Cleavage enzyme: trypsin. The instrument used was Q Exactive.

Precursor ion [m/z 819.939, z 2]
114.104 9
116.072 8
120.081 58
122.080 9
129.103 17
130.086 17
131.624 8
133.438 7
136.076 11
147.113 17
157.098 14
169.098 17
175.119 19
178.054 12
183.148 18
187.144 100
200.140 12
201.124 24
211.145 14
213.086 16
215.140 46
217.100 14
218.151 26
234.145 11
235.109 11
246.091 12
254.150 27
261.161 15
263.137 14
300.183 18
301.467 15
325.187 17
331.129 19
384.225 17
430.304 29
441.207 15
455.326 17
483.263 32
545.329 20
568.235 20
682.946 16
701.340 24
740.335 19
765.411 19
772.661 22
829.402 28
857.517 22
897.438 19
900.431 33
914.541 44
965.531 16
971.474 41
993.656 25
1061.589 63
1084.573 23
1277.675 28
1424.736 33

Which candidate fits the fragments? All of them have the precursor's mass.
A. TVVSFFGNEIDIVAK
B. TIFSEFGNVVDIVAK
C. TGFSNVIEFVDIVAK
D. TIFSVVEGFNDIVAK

It is B, TIFSEFGNVVDIVAK.

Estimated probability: 0.99
Peaks accounted for: 187.144 a2, 1061.589 y10, 120.081 F immonium, 215.140 b2, 914.541 y9, 1424.736 y13, 430.304 y4, 1277.675 y12, 218.151 y2, 201.124 y2-NH3, 857.517 y8, 545.329 y5, 147.113 y1, 130.086 y1-NH3, 129.103 y1-H2O, 261.161 IF internal, 217.100 FS-H2O internal, 200.140 y2-H2O, 235.109 FS internal